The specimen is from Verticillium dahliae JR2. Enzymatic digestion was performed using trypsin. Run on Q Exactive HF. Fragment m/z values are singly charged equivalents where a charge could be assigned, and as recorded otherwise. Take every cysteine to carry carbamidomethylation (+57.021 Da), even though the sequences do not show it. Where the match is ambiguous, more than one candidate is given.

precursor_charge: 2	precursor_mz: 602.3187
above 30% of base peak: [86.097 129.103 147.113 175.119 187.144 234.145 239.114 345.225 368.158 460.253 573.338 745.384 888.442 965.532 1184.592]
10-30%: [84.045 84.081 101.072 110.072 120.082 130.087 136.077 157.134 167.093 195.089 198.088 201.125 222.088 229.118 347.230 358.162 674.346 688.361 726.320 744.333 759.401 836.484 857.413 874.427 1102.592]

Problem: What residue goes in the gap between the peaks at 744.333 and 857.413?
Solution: Gap of 113.080 observed, consistent with residue mass 113.084 for leucine or isoleucine (L/I).

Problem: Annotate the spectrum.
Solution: imm E-H2O at 84.045; imm K-NH3 at 84.081; imm L/I at 86.097; imm H at 110.072; imm F at 120.082; y1-H2O+ at 129.103; y1-NH3+ at 130.087; y1+ at 147.113; internal IS at 201.125; y2+ at 234.145; b2+ at 239.114; y3+ at 347.230; b3+ at 368.158; b7-H2O+ at 726.320; b7+ at 744.333; y8+ at 836.484; b8+ at 857.413; y9+ at 965.532; y10+ at 1102.592

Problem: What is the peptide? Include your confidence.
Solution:
* THEFASAIISK (strong)

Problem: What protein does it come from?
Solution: Isocitrate dehydrogenase [NAD] subunit 2, mitochondrial (BJF96_g2407, A0A2J8E643), residues 371 to 381 (not unique: other genes encoding it, 1).

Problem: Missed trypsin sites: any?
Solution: Missed cleavages: none.

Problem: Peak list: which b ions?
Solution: b2, b3, b7 and b8.

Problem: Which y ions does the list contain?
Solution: y1, y2, y3, y8, y9 and y10.